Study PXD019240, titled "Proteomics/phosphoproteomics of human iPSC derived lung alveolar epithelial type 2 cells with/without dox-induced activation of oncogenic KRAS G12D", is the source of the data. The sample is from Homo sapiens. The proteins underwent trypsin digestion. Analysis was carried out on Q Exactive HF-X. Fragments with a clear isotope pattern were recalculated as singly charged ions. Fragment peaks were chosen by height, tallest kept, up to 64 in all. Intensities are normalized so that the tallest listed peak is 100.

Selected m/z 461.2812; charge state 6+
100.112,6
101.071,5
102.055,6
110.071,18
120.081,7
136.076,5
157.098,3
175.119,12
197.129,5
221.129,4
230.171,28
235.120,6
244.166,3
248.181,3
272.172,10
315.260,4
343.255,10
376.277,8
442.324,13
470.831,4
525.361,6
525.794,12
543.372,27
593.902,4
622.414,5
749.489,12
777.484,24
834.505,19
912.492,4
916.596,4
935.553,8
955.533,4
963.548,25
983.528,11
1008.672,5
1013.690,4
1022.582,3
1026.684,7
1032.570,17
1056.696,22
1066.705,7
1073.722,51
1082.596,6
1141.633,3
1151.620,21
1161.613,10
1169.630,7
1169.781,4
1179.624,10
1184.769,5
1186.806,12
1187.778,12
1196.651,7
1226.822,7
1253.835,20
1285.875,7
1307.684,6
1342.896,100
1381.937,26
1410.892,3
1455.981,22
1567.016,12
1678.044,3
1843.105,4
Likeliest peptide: [TMT6plex]-LVTPHGESEQIGVIPSK[TMT6plex]K[TMT6plex]R - firm
Mods: a TMT 6/10/11-plex tag on the N-terminus, a TMT 6/10/11-plex tag on K17 and a TMT 6/10/11-plex tag on K18; Precursor error: +0.5 ppm; Share of listed intensity explained: 69%; Bond coverage: 14 of 18; Protein match: Disks large homolog 3 (DLG3, Q92796); Residues: 548-566
Fragment ions:
mz,ion
175.119,y1
1073.722,y5
1186.806,y6
593.902,y6^2+
1285.875,y7
1342.896,y8
1455.981,y9
343.255,b1
442.324,b2
543.372,b3
777.484,b5
834.505,b6
963.548,b7
525.794,b8^2+
1179.624,b9
1307.684,b10
1056.696,y5-NH3
1169.781,y6-NH3
1567.016,y10-NH3
525.361,b3-H2O
622.414,b4-H2O
1032.570,b8-H2O
1161.613,b9-H2O
315.260,a1
749.489,a5
935.553,a7
157.098,internal-GV
235.120,internal-PH
101.071,imm(Q)
102.055,imm(E)
110.071,imm(H)
230.171,cleaved tag